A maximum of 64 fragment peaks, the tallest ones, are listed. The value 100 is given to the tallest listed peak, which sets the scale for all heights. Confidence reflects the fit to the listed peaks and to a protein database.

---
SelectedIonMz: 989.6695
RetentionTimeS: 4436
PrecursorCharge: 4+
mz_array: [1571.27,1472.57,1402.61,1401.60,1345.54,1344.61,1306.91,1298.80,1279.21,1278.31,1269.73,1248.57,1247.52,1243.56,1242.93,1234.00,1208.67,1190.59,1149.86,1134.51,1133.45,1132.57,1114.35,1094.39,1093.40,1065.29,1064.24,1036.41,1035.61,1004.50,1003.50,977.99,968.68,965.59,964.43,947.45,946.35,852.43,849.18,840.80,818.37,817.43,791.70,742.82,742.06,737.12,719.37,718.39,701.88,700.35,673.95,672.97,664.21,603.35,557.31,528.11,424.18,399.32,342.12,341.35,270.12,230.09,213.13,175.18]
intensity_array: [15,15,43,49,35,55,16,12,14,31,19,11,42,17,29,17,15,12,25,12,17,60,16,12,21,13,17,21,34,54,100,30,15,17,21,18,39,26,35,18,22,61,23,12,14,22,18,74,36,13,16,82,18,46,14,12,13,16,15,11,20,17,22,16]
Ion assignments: 175.18 is y1, 557.31 is b5, 603.35 is y4, 672.97 is y11²⁺, 700.35 is y5-H2O, 718.39 is y5, 719.37 is y5 13C, 737.12 is y13²⁺, 742.06 is b12²⁺, 791.70 is b13²⁺, 817.43 is y6, 818.37 is y6 13C, 849.18 is b14²⁺, 852.43 is b23³⁺, 946.35 is y7, 964.43 is b8, 977.99 is b16²⁺, 1003.50 is y8, 1004.50 is y8 13C, 1035.61 is b17²⁺, 1064.24 is b18²⁺, 1093.40 is b9, 1094.39 is b9 13C, 1132.57 is y9, 1133.45 is y9 13C, 1149.86 is b20²⁺, 1190.59 is b10-NH3, 1234.00 is b22-NH3²⁺ or b22-H2O²⁺, 1243.56 is y33³⁺, 1247.52 is y10, 1248.57 is y10 13C, 1278.31 is b23²⁺, 1306.91 is b24²⁺, 1344.61 is y11, 1345.54 is y11 13C, 1401.60 is y12, 1402.61 is y12 13C, 1472.57 is y13
Top hit: KVDVDEYDENKFVDEEDGGDGQAGPDEGEVDSC(+125.05)LR
Chance of being right: 99%
Mods: N-ethylmaleimide on C33; Monoisotopic mass: 3954.6498 Da; Matched intensity: 74%; Bond coverage: 22 of 34; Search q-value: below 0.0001; Neutral mass: 3954.649 Da

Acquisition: Organisms in this study: Homo sapiens and Mus musculus. In situ TCA precipitation, lysis with NEM thiol blocking, acetone re-precipitation, in-gel trypsin digestion; C18 nanoLC 130-min gradient, Orbitrap Fusion Lumos with FAIMS (-40/-55/-70 V), DDA with HCD and ion-trap MS2. Experimental condition: extract: in-gel tryptic digest. The digesting enzyme was trypsin. How were the spectra acquired? On Orbitrap Fusion Lumos, using HCD. Low-resolution MS/MS; allow 0.5 m/z on fragment masses.